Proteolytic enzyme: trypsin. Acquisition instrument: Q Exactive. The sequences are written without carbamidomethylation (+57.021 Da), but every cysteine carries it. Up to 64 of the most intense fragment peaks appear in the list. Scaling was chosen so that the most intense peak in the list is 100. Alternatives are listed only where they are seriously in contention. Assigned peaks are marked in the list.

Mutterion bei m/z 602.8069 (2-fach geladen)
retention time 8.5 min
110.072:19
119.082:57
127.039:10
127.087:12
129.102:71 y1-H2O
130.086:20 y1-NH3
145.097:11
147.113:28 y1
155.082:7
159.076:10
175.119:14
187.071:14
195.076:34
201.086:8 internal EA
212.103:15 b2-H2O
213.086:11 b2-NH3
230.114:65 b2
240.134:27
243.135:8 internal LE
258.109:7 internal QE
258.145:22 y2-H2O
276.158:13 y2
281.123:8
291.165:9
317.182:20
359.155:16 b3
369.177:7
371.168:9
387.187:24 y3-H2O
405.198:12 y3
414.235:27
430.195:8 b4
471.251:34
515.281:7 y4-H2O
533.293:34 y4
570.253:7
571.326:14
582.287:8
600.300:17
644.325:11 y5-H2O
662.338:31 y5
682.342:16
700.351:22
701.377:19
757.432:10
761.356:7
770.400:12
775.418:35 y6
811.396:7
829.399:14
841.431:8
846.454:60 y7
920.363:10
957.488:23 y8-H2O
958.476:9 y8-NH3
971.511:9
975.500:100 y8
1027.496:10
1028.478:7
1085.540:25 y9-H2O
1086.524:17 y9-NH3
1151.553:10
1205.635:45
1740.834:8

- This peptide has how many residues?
  Residue count: 10.

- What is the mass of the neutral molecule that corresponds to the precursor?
  Neutral mass: 1203.599 Da; formula: (m/z − 1.00728) × 2.

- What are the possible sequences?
  1. TQEALEKEEK (very strong, 99%)

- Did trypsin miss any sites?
  1, on the C-terminal side of K7.

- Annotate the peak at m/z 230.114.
  The m/z 230.114 peak is b2, meaning the first 2 residues (TQ), charge 1+.